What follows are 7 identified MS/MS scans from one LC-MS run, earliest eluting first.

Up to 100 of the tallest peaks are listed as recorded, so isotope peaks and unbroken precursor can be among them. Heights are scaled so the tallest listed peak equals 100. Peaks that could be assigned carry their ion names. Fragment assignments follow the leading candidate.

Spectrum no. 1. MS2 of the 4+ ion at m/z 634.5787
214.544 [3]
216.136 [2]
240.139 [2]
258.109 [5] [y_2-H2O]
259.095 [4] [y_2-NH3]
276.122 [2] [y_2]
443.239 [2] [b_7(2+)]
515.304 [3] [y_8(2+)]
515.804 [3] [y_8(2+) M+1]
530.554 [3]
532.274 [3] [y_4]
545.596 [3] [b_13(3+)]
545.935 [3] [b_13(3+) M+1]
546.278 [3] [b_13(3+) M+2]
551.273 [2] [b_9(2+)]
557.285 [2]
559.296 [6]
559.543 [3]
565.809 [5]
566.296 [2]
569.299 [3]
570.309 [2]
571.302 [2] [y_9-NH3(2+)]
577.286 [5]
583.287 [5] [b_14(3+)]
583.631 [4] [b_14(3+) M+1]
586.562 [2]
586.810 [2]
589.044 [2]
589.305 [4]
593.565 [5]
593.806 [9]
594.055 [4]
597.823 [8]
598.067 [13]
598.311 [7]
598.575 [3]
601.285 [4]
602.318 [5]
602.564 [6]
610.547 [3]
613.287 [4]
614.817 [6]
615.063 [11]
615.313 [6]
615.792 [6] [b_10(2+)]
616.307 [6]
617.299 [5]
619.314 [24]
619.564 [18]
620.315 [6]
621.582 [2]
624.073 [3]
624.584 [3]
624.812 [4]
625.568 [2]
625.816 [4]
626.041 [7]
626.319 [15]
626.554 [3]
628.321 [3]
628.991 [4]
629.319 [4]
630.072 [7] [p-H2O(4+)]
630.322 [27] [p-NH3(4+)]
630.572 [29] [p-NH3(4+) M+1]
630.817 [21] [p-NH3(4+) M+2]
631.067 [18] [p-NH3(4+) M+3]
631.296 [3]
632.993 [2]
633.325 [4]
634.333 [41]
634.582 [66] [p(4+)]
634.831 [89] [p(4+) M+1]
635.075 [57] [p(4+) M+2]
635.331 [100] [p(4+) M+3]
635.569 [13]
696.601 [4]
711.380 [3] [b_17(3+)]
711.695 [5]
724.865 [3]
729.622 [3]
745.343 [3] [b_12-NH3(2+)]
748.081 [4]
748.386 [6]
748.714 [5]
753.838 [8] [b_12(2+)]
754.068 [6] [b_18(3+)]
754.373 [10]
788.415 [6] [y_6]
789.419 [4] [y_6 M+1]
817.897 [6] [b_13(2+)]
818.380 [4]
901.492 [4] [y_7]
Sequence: RRRGETESEEFEKLKQKQQE
How sure: high
PTMs: none
Bond coverage: 9 of 19
Stretches of unproven order: R1-E7, S8-E9, F11-E12, K15-Q16, Q19-E20

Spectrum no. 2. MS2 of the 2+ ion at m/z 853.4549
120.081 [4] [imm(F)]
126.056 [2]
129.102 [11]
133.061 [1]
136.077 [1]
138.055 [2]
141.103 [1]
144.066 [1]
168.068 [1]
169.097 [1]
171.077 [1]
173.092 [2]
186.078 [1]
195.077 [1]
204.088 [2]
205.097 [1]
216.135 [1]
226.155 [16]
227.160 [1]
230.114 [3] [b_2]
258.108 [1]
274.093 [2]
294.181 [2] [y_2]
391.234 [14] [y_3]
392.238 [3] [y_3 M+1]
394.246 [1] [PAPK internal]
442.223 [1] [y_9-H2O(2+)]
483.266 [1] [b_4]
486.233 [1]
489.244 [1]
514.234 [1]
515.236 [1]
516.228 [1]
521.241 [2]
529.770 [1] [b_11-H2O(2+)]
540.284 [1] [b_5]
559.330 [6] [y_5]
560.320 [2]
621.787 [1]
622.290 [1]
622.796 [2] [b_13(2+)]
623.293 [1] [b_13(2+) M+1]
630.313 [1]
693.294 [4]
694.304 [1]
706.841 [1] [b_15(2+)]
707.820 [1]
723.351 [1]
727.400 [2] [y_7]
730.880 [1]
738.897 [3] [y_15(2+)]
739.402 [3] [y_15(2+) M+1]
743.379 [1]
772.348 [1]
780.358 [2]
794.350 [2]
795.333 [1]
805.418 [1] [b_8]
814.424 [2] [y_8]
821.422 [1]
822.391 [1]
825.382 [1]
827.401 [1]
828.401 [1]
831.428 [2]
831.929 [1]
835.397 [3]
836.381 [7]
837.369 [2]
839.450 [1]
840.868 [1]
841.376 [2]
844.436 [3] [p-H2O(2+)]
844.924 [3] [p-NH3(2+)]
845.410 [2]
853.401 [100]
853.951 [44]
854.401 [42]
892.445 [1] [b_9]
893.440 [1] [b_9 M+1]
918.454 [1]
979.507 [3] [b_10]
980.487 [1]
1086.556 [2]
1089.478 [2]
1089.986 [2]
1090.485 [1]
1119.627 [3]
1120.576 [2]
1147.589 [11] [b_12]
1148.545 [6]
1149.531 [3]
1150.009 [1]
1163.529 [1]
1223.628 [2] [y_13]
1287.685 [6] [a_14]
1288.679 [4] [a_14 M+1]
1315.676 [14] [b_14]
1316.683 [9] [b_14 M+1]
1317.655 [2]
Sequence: TQPRGPPASSPAPAPKF
How sure: very high
PTMs: none
Bond coverage: 10 of 16
Stretches of unproven order: T1-Q2, P3-R4, P6-A8, P11-A12, K16-F17

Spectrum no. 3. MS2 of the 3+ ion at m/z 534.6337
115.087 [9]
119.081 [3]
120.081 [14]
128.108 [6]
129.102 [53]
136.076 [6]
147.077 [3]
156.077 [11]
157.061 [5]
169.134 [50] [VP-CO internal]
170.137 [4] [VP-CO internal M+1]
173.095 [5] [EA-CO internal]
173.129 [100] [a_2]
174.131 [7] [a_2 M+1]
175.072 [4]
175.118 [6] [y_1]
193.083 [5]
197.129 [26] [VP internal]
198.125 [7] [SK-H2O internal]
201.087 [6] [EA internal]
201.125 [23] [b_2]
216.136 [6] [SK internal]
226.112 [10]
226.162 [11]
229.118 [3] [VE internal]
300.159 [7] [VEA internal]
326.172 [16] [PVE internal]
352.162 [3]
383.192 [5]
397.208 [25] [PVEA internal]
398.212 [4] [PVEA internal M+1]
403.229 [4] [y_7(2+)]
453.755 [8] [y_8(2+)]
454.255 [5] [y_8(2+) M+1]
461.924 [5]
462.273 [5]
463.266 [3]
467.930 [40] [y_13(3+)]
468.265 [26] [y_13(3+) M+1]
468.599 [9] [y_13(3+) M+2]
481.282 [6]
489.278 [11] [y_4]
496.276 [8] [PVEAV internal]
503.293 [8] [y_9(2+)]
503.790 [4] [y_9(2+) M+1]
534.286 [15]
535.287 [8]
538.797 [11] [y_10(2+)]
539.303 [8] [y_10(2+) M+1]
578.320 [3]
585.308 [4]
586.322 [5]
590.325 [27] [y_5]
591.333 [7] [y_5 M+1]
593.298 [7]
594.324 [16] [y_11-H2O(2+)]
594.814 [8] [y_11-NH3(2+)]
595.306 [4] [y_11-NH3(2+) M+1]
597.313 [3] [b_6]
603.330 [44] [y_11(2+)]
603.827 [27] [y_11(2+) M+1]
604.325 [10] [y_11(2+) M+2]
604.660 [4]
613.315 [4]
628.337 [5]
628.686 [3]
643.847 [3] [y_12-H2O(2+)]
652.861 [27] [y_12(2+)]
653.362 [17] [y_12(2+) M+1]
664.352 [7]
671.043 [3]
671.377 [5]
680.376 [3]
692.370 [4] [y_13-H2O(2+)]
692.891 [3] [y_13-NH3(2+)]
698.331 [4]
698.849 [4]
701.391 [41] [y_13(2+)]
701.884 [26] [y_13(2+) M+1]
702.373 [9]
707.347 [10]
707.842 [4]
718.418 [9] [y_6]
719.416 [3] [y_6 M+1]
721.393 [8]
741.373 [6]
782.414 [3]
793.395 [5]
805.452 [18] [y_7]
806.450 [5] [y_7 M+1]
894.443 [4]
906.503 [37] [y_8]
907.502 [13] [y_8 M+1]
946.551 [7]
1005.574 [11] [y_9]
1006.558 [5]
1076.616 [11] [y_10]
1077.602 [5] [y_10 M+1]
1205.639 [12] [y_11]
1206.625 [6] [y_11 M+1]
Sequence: TVPVEAVTSKTSNIR
How sure: very high
PTMs: none
Bond coverage: 11 of 14
Stretches of unproven order: T1-V2, S12-I14

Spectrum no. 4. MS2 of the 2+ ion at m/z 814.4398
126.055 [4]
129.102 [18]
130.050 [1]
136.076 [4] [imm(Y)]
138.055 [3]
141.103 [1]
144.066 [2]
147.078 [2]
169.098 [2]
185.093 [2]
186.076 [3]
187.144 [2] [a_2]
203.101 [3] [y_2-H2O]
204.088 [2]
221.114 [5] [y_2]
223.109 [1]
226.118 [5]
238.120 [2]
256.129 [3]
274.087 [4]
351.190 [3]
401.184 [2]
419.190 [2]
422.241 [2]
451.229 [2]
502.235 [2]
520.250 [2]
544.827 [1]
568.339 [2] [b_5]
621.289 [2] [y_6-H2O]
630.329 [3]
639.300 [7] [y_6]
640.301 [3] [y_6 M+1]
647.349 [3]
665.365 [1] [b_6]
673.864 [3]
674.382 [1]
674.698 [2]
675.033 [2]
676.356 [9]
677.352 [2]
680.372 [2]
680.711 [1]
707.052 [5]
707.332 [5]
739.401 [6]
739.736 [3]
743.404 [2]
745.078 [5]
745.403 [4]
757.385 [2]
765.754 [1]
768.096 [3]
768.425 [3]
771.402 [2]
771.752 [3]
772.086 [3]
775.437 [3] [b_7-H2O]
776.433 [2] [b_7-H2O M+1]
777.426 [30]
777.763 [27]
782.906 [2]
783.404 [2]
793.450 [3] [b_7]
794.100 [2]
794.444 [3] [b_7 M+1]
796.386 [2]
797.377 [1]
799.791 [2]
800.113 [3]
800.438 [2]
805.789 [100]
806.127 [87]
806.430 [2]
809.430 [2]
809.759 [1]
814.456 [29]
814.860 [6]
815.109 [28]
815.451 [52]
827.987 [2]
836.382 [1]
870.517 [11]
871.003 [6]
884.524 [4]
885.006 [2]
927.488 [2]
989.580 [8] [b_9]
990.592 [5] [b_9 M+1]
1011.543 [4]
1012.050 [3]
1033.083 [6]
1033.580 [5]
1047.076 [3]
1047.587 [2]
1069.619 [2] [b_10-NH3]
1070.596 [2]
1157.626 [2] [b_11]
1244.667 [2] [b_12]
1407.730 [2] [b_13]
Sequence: TLKPQPQPVPASYTT
How sure: high
PTMs: none
Bond coverage: 7 of 14
Stretches of unproven order: T1-Q5, P8-V9, P10-A11

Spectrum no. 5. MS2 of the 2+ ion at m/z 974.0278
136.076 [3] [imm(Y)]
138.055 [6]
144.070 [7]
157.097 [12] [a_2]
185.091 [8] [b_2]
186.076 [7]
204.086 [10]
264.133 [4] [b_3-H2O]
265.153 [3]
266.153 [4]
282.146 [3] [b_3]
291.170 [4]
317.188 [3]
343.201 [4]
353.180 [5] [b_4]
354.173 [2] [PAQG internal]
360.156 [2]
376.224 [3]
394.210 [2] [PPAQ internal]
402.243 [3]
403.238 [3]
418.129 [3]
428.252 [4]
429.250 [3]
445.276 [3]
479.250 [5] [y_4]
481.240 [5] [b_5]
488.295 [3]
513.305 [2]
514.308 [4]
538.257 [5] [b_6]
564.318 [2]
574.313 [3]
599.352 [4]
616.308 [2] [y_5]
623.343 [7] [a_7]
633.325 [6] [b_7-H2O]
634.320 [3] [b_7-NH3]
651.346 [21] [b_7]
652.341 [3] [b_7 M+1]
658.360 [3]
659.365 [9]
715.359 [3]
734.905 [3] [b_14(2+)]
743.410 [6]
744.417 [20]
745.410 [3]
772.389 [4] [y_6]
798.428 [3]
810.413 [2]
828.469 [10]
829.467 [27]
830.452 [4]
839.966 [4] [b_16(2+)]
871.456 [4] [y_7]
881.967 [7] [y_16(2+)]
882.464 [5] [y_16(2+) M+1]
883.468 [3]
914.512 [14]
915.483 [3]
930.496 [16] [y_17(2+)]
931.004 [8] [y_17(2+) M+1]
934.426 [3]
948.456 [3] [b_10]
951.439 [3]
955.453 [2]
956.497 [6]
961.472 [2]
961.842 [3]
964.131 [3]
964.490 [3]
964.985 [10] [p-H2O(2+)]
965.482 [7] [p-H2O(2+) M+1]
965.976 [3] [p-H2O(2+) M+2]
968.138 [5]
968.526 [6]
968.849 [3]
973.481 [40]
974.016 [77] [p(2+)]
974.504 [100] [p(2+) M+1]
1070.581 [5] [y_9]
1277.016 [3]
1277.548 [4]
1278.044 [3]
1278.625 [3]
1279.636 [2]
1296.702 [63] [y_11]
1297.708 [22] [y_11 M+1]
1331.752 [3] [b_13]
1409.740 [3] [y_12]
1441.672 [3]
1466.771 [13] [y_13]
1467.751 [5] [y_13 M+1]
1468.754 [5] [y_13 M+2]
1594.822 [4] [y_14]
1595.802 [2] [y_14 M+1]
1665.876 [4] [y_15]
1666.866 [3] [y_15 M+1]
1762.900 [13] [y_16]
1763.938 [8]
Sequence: SPPAQGIPEAKVRHPLSY
How sure: very high
PTMs: none
Bond coverage: 14 of 17
Stretches of unproven order: P8-E9, P15-L16, S17-Y18

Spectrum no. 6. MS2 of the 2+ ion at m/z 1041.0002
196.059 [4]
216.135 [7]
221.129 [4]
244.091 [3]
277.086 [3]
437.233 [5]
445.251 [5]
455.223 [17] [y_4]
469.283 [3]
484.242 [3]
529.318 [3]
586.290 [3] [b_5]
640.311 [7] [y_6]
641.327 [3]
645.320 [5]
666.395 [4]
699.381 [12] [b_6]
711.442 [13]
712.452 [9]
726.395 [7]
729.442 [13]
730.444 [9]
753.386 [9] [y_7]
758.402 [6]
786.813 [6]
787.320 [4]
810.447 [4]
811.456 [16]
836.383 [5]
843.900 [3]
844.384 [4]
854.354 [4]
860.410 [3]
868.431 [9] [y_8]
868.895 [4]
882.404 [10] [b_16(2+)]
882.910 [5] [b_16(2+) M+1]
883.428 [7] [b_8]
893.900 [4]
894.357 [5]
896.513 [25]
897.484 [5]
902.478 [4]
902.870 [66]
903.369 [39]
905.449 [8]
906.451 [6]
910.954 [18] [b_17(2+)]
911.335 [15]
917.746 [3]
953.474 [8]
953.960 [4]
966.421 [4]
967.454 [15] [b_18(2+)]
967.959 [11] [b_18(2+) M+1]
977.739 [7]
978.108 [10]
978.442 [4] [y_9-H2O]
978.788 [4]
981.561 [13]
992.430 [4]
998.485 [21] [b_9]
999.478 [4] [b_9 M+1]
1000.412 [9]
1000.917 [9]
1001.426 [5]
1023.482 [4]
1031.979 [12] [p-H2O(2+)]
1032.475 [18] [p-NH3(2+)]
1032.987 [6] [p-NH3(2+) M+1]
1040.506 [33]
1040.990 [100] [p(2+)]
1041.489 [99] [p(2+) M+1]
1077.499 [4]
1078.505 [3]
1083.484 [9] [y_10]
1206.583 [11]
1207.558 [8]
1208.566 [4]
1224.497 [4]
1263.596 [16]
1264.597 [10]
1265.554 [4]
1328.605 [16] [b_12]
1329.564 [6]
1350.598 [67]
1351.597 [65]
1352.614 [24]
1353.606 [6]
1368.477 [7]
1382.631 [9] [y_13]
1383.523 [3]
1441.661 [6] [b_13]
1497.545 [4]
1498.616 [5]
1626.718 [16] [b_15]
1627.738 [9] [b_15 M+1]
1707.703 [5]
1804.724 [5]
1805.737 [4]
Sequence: SLDRNLPSDSQDLGQHGLE
How sure: very high
PTMs: none
Bond coverage: 11 of 18
Stretches of unproven order: S1-N5, P7-S8, S10-Q11, G14-Q15

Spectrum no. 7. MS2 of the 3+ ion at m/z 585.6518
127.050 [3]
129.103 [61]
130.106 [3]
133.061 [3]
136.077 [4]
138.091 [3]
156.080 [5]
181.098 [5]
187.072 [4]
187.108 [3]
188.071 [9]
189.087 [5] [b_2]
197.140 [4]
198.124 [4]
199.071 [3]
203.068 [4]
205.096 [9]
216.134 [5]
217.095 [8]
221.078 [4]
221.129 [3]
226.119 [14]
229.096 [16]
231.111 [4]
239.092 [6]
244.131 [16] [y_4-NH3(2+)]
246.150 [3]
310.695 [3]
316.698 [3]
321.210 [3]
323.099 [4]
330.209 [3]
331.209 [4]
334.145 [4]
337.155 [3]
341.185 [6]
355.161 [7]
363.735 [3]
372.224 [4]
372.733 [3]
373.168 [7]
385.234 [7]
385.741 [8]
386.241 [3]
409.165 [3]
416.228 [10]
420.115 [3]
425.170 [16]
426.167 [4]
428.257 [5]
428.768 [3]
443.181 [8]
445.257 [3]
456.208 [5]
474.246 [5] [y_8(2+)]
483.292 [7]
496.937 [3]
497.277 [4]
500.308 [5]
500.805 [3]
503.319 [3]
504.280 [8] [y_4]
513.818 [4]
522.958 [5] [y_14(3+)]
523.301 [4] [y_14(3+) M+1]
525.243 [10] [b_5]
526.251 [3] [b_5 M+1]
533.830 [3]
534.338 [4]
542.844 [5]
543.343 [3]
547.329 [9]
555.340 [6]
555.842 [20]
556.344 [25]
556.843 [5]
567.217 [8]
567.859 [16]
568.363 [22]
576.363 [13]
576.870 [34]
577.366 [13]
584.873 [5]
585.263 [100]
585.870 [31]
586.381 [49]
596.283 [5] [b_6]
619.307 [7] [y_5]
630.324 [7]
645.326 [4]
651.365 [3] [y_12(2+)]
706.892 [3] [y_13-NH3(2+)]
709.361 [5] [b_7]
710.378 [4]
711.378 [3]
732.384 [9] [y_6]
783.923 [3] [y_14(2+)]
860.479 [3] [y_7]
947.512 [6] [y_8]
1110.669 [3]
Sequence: STHQAAIVSKIDSRLE
How sure: high
PTMs: none
Bond coverage: 10 of 15
Stretches of unproven order: S1-T2, H3-Q4, S13-E16

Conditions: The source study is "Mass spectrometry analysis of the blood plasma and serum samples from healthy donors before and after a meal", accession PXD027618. The material is from Homo sapiens. Sample conditions: material: blood serum; clinical group: healthy; extract: endogenous peptides (below 10 kDa ultrafiltrate, C18 desalted). Measurement was carried out with no protease digestion. Instrument for these spectra: Q Exactive HF.